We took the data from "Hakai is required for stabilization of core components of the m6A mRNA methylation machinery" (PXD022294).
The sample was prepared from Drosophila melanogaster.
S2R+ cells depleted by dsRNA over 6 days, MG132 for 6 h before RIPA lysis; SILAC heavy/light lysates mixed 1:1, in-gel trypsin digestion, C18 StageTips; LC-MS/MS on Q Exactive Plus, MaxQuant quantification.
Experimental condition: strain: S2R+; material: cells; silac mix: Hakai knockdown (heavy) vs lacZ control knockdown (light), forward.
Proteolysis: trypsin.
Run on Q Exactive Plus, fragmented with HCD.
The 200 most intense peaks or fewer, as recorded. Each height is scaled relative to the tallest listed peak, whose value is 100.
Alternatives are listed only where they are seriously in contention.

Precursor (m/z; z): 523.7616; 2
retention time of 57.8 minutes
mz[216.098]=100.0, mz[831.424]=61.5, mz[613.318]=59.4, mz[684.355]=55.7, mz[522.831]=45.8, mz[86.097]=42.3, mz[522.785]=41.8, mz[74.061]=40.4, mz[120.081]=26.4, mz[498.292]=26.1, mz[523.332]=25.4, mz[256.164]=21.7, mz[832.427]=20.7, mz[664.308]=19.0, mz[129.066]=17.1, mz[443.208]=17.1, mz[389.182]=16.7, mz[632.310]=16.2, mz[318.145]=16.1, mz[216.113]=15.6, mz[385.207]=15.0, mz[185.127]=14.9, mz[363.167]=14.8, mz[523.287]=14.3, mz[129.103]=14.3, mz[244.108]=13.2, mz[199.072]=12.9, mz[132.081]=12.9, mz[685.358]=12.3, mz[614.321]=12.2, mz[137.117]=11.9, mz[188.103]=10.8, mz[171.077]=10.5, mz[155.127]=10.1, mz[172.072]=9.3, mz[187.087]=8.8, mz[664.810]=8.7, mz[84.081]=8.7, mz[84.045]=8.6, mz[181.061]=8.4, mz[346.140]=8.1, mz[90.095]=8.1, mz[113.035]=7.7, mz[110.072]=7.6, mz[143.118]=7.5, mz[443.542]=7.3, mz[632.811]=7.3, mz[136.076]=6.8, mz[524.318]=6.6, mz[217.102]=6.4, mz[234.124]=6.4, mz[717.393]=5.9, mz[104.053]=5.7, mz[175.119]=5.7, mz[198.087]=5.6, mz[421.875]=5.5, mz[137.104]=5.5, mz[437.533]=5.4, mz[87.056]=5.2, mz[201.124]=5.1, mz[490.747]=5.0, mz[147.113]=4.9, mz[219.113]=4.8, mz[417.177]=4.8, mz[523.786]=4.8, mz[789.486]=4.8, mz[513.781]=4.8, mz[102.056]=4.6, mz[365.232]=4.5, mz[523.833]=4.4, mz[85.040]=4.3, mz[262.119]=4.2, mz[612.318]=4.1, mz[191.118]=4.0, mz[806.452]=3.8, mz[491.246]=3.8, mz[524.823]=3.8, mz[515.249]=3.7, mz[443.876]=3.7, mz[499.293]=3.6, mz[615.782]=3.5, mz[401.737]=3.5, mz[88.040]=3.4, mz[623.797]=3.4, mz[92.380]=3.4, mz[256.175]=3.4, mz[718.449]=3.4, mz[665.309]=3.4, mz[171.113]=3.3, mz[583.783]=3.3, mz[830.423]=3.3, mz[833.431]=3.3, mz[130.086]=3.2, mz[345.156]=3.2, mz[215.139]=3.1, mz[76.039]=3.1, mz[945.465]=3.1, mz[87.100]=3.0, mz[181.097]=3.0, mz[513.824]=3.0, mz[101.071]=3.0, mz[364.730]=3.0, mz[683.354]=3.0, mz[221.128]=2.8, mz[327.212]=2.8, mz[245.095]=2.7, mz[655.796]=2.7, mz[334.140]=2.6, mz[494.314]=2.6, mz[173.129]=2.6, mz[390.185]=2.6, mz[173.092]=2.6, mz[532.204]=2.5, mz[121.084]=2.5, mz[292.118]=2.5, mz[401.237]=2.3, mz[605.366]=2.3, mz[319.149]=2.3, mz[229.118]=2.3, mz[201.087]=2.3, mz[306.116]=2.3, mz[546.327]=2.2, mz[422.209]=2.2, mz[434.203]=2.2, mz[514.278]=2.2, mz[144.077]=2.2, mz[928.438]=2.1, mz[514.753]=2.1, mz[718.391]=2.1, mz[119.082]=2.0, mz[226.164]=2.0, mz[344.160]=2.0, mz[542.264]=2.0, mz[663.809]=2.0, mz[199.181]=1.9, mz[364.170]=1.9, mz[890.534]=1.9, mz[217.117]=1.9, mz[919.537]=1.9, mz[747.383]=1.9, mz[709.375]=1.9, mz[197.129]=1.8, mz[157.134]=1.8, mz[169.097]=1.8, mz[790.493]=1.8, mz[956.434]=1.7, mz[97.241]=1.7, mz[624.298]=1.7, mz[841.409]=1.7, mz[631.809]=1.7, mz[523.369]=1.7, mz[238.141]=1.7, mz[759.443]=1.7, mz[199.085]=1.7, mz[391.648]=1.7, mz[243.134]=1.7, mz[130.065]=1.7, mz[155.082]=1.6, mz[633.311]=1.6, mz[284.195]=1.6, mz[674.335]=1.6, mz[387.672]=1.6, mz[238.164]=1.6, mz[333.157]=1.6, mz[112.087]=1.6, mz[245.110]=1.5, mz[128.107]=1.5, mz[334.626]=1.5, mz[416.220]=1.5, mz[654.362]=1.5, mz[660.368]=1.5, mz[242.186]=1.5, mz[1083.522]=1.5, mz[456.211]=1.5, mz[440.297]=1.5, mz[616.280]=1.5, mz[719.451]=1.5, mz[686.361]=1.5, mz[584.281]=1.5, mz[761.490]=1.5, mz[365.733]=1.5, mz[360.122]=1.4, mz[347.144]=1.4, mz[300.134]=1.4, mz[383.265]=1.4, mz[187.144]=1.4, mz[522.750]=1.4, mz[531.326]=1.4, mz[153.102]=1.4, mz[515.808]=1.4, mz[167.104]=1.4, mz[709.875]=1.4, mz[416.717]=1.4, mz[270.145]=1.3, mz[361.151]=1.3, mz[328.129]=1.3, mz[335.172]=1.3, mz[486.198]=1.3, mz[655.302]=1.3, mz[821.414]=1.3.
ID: TNFADIEAR(+10)
Confidence in the match: 99%
Competing matches: none in contention
Monoisotopic mass: 1045.5068 Da
Share of listed intensity explained: 49%
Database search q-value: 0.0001
From protein: ADP-ribosylation factor GTPase activating protein 3, isoform H (ArfGAP3, A8JNX0)
Protein positions: 240-248
Protein's organism: Drosophila melanogaster
Neutral mass: 1045.509 Da
Order not fixed by the main ion series: none
Peak labels: 185.127 y1+, 256.164 y2+, 385.207 y3+, 498.292 y4+, 613.318 y5+, 684.355 y6+, 831.424 y7+, 416.220 y7++, 945.465 y8+, 216.098 b2+, 363.167 b3+, 434.203 b4+, 928.438 y8-NH3+, 198.087 b2-H2O+, 199.072 b2-NH3+, 345.156 b3-H2O+, 346.140 b3-NH3+, 417.177 b4-NH3+, 532.204 b5-NH3+, 74.061 a1+, 188.103 a2+, 335.172 a3+, 514.753 precursor-H2O++, 515.249 precursor-NH3++, 173.092 internal EA-CO, 191.118 internal FA-CO, 201.087 internal EA, 201.124 internal DI-CO, 215.139 internal IE-CO, 219.113 internal FA, 229.118 internal DI, 234.124 internal NF-CO, 243.134 internal IE, 262.119 internal NF, 333.157 internal NFA, 334.140 internal FAD, 84.045 E-H2O immonium, 86.097 L/I immonium, 87.056 N immonium, 88.040 D immonium, 102.056 E immonium, 120.081 F immonium, 87.100 L/I immonium 13C, 121.084 F immonium 13C, 217.102 b2+ 13C, 347.144 b3-NH3+ 13C, 364.170 b3+ 13C, 499.293 y4+ 13C, 614.321 y5+ 13C, 685.358 y6+ 13C, 686.361 y6+ 13C2, 832.427 y7+ 13C, 833.431 y7+ 13C2